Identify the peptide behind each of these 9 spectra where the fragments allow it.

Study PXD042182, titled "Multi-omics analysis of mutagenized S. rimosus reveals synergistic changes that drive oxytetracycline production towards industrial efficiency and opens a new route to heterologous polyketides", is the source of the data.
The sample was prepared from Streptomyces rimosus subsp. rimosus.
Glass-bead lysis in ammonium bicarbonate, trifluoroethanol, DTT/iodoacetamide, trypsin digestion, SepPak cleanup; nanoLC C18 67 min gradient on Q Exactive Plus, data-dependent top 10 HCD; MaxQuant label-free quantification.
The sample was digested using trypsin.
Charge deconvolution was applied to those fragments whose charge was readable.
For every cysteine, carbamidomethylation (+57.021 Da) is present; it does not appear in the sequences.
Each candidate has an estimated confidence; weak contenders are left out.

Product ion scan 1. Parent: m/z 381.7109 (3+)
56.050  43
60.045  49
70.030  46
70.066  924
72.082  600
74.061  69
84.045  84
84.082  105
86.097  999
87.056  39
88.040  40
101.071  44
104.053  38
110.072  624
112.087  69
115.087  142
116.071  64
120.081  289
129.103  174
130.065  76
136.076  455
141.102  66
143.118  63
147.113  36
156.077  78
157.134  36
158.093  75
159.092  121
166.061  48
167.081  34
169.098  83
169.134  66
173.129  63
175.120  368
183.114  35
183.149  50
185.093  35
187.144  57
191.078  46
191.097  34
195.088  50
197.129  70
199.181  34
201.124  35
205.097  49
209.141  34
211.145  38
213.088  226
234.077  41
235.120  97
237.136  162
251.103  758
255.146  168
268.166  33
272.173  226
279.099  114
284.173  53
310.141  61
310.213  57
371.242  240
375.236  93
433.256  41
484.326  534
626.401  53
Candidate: no confident match

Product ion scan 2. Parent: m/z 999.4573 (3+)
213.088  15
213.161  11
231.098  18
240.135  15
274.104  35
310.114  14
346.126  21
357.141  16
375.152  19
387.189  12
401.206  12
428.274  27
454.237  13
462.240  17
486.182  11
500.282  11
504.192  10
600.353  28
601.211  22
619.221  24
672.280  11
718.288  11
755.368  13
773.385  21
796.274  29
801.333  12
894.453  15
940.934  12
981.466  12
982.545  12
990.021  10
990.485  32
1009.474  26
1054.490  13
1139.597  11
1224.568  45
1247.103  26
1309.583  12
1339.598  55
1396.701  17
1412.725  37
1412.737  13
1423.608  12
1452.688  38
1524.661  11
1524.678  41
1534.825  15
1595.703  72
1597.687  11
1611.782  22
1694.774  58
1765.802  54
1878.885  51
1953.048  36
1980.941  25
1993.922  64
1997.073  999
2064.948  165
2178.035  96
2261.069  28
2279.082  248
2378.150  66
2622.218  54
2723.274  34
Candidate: no reliable match

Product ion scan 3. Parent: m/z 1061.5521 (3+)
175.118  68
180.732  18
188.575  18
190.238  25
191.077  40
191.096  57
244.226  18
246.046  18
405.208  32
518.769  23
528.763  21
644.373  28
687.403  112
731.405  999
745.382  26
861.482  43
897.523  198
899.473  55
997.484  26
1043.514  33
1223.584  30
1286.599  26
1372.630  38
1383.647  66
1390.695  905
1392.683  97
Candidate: none found

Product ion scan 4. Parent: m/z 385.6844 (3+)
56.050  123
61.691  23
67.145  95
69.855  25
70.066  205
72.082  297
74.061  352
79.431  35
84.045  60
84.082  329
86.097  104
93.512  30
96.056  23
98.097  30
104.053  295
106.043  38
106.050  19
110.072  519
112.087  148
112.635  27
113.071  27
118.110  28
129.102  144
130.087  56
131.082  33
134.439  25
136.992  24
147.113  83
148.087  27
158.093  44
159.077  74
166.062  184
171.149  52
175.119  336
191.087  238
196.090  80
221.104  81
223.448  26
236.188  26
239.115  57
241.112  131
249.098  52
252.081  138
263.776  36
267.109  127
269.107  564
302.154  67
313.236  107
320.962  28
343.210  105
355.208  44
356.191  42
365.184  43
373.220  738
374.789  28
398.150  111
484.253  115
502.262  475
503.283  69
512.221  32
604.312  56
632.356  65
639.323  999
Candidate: not identified

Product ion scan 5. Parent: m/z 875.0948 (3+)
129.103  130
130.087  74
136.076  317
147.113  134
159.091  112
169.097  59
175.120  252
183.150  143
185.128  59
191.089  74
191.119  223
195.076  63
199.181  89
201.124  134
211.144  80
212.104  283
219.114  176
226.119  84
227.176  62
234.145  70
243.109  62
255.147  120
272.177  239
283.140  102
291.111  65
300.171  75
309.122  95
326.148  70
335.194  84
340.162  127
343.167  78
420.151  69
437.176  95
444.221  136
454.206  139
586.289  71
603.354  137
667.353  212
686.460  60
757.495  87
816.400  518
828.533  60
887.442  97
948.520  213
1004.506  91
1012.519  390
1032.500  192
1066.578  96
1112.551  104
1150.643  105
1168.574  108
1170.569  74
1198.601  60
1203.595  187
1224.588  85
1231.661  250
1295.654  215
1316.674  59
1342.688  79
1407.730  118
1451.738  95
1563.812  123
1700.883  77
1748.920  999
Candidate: YVLGYCSAGVVDAVGPQAPGFAPGDR
Posterior probability: 0.60
Competing matches: AFADYNGIAHGVSCSSGTAALTLALR [0.10]
Another sequence also explains some of the peaks.
Fragment ions for the leading candidate:
816.400,y8+
136.076,imm(Y)
175.120,y1+
444.221,y4+
1112.551,y11+
887.442,y9+

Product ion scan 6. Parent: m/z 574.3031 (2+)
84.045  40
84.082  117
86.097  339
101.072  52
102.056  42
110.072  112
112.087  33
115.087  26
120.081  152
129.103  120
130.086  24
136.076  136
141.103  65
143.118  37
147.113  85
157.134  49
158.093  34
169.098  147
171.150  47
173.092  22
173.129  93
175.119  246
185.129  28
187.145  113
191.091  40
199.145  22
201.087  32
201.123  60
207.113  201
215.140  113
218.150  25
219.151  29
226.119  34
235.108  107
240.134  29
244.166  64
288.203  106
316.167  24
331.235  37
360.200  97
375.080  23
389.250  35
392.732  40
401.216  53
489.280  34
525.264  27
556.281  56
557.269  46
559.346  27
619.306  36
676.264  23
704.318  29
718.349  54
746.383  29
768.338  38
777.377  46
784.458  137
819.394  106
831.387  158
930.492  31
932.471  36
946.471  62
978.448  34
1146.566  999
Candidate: AYEPQVEALK
Posterior probability: 0.70
Fragment ions:
86.097,imm(L/I)
207.113,a2+
784.458,y7+
136.076,imm(Y)
129.103,y1-H2O+
84.082,imm(K-NH3)
235.108,b2+
147.113,y1+
101.072,imm(Q)
102.056,imm(E)
84.045,imm(E-H2O)
392.732,y7++
331.235,y3+
525.264,internal-PQVEA
559.346,y5+
130.086,y1-NH3+

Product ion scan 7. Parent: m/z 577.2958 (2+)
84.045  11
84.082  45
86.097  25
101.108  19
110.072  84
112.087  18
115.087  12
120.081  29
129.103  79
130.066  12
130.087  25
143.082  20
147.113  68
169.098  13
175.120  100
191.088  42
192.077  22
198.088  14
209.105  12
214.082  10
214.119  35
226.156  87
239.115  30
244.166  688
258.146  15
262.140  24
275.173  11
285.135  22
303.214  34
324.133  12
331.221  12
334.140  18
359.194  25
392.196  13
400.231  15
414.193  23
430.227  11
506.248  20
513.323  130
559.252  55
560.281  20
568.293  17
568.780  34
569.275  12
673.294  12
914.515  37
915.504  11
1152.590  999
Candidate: no confident match

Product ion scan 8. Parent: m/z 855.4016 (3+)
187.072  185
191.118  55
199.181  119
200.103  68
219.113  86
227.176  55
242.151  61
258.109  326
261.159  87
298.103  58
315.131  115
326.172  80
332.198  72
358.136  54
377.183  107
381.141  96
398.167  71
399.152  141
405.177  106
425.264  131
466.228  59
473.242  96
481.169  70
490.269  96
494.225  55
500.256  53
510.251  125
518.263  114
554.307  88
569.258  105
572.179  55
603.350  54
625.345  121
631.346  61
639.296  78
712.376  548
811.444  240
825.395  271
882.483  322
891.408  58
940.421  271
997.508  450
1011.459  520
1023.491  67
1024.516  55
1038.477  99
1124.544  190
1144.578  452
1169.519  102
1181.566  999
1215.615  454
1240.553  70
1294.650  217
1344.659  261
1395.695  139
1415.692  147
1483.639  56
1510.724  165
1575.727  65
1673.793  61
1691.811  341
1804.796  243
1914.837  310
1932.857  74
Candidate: not identified

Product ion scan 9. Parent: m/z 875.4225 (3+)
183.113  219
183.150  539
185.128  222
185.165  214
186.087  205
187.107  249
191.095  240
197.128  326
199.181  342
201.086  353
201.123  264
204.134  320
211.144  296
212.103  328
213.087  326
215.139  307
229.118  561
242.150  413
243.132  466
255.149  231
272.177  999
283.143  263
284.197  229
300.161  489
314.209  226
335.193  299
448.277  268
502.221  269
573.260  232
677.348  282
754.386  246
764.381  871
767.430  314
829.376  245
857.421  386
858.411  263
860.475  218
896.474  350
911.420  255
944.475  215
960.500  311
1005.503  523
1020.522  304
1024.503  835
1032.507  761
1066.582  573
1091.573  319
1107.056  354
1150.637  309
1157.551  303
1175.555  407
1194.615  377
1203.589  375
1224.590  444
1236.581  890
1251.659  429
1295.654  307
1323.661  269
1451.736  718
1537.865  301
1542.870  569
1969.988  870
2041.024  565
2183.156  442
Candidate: none found